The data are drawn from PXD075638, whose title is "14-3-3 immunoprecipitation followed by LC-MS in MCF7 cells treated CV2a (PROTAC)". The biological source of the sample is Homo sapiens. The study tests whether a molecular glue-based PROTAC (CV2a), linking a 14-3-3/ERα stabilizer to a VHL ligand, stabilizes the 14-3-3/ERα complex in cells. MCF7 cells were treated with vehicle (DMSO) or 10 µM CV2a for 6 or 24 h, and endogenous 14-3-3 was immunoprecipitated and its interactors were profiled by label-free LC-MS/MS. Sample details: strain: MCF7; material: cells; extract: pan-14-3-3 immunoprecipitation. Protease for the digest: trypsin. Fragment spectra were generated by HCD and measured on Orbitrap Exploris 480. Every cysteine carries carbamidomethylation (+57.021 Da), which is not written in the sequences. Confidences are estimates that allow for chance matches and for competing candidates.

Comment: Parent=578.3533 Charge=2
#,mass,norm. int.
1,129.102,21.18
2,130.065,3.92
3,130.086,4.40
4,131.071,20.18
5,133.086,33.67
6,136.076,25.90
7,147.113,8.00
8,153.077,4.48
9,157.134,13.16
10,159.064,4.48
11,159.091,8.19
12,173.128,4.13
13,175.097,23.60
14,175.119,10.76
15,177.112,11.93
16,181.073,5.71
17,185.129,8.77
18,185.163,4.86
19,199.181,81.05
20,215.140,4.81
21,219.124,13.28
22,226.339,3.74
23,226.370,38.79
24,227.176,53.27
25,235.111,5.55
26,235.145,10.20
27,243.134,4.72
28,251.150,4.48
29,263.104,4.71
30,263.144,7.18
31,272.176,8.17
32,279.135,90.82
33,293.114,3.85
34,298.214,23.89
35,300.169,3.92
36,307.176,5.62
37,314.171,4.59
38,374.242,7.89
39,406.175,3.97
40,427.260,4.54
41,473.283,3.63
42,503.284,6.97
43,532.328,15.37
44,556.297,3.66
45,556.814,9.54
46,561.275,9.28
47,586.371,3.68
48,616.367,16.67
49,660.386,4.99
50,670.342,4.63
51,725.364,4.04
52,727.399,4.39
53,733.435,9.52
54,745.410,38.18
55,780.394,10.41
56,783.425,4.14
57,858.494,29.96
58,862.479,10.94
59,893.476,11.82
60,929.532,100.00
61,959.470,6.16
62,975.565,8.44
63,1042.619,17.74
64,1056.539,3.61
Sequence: ILAIELENLK (confident, 99%)
Elemental formula: C53H94N12O16; Theoretical neutral mass: 1154.6911 Da; Matched intensity: 48%; Bond coverage: 8 of 9; Source protein: Shootin-1 (SHTN1, A0MZ66); Location: 160-169; Neutral mass: 1154.692 Da; Order taken from the database: N8-L9
Ions assigned: 129.102 = y1-H2O, 130.086 = y1-NH3, 147.113 = y1, 157.134 = LA-CO internal, 185.129 = LA internal, 199.181 = a2, 215.140 = IE-CO internal, 227.176 = b2, 243.134 = IE internal, 298.214 = b3, 314.171 = AIE internal, 374.242 = y3, 503.284 = y4, 616.367 = y5, 727.399 = y6-H2O, 745.410 = y6, 858.494 = y7, 929.532 = y8, 1042.619 = y9